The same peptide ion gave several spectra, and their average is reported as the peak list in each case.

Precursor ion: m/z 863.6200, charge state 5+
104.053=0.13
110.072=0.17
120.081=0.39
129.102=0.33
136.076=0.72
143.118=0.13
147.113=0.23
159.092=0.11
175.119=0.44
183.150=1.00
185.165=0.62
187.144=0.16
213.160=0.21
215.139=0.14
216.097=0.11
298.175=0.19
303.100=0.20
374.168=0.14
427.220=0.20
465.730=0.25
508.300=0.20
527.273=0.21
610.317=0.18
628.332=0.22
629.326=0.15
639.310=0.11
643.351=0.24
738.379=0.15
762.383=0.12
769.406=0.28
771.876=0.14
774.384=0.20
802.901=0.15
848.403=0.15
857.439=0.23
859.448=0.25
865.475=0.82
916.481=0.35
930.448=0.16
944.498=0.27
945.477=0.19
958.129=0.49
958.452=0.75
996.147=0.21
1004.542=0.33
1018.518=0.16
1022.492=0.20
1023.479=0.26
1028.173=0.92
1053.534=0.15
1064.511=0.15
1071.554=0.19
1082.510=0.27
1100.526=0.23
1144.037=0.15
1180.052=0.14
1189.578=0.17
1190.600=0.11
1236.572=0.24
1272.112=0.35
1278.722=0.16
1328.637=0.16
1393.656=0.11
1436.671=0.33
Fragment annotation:
175.12 y1
508.30 y4
769.41 y6
916.48 y7
1053.53 y8
527.27 y8^2
1144.04 y18^2
1236.57 y20^2
1272.11 y21^2
848.40 y21^3
1328.64 y22^2
1436.67 y24^2
958.13 y24^3
1028.17 y26^3
628.33 b6
610.32 b6-18
216.10 a2
298.18 internal PIS
427.22 internal PISE
104.05 imm(M)
110.07 imm(H)
120.08 imm(F)
629.33 b6+i
958.45 y24^3+i
Top candidate: QDTVLASN(deam)TSTIPISELANALERPENFC(cam)GMHFFNPVHR (confidence 0.65); QDTVLASNTSTIPISELANALERPEN(deam)FC(cam)GMHFFNPVHR (confidence 0.15); QDTVLASNTSTIPISELAN(deam)ALERPENFC(cam)GMHFFNPVHR (confidence 0.10)
Positional isomers that this scan does not fully resolve.
Organism: Escherichia coli

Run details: Sampled organism(s): Escherichia coli. Fragmentation was done with HCD.